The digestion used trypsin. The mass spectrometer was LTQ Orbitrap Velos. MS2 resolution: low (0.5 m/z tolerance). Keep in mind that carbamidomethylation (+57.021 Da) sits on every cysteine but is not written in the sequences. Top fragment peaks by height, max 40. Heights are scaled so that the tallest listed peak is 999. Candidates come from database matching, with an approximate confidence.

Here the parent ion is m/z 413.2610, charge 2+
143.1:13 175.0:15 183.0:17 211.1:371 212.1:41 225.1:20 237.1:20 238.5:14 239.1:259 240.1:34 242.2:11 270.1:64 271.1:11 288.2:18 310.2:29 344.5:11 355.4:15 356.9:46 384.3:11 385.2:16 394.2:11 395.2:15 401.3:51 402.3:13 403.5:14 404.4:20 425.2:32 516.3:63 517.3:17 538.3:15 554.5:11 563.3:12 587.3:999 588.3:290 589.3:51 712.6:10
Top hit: no peptide assigned
Observed mass: 824.507 Da